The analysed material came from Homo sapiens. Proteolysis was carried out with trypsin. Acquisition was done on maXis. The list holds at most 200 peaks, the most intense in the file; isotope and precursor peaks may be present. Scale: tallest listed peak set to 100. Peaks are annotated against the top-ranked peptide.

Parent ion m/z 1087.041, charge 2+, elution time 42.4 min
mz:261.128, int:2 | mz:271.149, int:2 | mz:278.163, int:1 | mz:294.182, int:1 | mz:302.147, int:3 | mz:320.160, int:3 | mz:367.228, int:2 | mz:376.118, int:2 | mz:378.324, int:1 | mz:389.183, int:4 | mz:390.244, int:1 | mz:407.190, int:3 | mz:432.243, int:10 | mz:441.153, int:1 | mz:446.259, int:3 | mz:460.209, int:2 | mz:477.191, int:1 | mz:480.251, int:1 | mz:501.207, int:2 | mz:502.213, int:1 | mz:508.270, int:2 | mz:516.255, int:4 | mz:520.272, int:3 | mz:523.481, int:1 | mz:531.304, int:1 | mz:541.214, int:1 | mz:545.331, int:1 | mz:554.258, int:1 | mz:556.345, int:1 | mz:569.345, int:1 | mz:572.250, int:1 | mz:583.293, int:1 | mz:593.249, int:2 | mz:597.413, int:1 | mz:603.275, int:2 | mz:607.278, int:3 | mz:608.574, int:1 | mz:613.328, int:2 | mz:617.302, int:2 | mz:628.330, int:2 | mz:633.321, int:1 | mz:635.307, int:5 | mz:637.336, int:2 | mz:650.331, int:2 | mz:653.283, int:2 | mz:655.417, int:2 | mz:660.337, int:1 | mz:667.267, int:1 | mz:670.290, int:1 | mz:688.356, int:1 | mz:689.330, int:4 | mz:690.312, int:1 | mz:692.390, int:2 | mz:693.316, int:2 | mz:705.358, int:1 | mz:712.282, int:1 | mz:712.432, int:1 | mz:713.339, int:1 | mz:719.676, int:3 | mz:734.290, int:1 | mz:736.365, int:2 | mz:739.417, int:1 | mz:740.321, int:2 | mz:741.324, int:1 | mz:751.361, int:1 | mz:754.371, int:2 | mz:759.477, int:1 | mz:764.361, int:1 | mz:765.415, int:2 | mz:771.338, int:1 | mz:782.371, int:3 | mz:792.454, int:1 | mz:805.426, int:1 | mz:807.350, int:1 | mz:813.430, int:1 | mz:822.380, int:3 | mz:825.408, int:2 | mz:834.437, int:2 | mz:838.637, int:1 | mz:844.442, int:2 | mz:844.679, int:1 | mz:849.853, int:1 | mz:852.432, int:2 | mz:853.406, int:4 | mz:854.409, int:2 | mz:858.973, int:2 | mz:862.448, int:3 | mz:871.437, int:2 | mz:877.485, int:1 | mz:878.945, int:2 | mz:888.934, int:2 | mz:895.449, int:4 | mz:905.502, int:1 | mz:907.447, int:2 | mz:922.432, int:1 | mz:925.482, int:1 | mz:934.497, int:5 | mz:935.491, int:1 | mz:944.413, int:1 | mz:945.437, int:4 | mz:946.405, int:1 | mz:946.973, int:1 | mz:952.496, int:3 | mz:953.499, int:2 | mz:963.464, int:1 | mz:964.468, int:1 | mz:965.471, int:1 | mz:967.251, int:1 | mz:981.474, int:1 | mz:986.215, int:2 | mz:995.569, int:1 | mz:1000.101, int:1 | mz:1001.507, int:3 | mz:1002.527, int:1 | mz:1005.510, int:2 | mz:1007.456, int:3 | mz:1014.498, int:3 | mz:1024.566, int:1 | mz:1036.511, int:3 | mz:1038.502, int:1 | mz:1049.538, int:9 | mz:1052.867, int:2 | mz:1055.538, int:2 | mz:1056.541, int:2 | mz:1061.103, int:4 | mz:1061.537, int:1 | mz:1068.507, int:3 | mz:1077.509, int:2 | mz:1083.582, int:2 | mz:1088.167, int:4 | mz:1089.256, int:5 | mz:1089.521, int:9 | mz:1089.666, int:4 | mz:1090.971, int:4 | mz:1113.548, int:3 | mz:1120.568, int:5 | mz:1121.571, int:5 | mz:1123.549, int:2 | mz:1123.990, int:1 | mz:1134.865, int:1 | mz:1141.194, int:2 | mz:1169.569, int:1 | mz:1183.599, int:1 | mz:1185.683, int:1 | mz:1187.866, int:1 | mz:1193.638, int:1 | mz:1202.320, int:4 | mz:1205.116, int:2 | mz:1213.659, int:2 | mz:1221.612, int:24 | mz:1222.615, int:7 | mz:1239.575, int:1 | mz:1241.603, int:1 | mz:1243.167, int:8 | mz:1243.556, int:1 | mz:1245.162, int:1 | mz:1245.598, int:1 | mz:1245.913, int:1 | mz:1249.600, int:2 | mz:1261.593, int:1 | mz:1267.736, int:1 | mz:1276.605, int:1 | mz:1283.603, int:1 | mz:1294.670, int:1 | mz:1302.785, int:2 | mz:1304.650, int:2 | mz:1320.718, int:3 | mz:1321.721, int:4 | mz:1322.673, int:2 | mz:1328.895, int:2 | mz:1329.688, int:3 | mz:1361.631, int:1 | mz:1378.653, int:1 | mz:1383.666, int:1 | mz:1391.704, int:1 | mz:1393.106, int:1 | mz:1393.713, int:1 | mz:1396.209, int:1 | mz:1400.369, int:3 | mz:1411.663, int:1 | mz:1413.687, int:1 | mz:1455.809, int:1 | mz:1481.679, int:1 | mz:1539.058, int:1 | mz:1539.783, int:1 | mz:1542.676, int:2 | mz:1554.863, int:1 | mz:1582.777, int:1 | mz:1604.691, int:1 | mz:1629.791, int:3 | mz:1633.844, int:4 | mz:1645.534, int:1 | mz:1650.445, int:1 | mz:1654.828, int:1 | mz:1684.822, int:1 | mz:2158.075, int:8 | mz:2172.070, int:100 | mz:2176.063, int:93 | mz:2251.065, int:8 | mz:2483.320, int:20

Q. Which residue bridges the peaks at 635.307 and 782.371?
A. Measured gap 147.064 versus residue mass 147.068: a match to phenylalanine (F).

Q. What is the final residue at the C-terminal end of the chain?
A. Lysine (K)

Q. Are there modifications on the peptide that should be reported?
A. No, none to report.

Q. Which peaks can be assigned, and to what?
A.
* 302.147 = b3-H2O
* 320.160 = b3
* 432.243 = y4
* 516.255 = y10-H2O 2+
* 520.272 = b5
* 545.331 = y5
* 617.302 = b6-H2O
* 635.307 = b6
* 692.390 = y6
* 754.371 = a7
* 764.361 = b7-H2O
* 782.371 = b7
* 825.408 = a8
* 853.406 = b8
* 854.409 = b8 M+1
* 877.485 = y8
* 934.497 = y9
* 952.496 = b9
* 953.499 = b9 M+1
* 1036.511 = y20 2+
* 1049.538 = y10
* 1120.568 = y11
* 1121.571 = y11 M+1
* 1221.612 = y12
* 1222.615 = y12 M+1
* 1239.575 = b12
* 1391.704 = y14
* 1481.679 = b15

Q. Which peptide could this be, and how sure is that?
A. {"TAFISDFAVTADGNAFIGDIK": "95%"}

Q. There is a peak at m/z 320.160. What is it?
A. The ion b3 gives the peak at m/z 320.160; it corresponds to the first 3 residues (TAF), charge 1+.

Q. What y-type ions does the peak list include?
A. y4, y5, y6, y8, y9, y10, y11, y12, y14 and y20.

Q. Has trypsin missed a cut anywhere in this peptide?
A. None present.